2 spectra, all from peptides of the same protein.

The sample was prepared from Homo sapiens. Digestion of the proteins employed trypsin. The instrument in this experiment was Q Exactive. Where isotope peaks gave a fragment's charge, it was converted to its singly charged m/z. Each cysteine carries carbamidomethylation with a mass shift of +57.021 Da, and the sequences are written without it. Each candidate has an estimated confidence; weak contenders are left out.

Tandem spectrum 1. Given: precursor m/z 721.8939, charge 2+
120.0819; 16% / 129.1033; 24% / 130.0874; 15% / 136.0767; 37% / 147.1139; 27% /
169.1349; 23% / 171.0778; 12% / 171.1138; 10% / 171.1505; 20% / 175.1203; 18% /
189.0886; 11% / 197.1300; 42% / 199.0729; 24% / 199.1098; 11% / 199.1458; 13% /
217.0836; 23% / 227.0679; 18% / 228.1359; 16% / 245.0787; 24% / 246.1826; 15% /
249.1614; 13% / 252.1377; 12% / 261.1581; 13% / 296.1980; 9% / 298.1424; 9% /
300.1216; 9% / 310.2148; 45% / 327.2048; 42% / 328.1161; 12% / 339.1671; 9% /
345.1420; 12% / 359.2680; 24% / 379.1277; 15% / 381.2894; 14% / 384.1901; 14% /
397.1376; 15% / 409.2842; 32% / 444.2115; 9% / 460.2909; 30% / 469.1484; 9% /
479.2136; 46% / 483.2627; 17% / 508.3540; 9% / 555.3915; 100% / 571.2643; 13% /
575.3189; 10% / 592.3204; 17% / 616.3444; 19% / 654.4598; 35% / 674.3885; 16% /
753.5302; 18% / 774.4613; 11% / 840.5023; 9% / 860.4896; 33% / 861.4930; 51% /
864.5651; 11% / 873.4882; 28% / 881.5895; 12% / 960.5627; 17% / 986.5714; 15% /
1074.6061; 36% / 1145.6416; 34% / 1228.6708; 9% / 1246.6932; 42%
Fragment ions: 555.3915 y5, 310.2148 int(PVL), 327.2048 int(QVV), 654.4598 y6, 409.2842 int(VPVL), 147.1139 y1, 245.0787 b2, 359.2680 y3, 129.1033 y1-H2O, 217.0836 a2, 227.0679 b2-H2O, 753.5302 y7, 130.0874 y1-NH3, 246.1826 y2, 328.1161 b3-H2O, 881.5895 y8, 345.1420 int(SEQ), 864.5651 y8-NH3, 296.1980 int(VVP), 444.2115 int(SEQV)
Putative peptide: EDTSEQVVPVLVK, 0.99

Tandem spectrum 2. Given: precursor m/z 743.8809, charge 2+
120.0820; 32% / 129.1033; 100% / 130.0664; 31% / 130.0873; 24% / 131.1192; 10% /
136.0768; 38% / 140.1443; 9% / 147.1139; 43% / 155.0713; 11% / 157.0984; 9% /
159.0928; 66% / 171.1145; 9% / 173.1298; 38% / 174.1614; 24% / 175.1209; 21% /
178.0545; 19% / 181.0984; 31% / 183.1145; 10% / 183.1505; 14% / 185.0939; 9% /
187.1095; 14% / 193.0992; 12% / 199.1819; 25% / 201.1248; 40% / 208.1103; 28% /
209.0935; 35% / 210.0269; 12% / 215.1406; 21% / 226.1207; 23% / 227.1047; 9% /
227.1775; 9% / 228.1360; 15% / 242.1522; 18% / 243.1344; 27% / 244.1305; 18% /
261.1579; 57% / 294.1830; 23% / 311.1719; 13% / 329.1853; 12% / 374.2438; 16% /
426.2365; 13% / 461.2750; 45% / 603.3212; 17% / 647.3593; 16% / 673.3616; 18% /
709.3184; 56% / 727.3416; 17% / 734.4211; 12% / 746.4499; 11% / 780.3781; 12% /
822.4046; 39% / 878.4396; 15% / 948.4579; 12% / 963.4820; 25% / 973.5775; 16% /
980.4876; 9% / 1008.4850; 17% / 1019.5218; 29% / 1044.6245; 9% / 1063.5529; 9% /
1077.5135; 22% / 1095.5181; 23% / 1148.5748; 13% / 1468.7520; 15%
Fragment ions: 129.1033 y1-H2O, 159.0928 immonium W, 261.1579 y2, 709.3184 b7-H2O, 461.2750 y4, 147.1139 y1, 822.4046 b8-H2O, 209.0935 b2-NH3, 1019.5218 y9, 208.1103 b2-H2O, 130.0873 y1-NH3, 226.1207 b2, 1095.5181 b10-H2O, 244.1305 y2-NH3, 727.3416 b7, 1008.4850 b9-H2O, 647.3593 y5, 374.2438 y3, 1148.5748 y10
Putative peptide: QPLEGSDLWSLNK, 0.99

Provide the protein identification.
Multidrug resistance-associated protein 1 (ABCC1, P33527).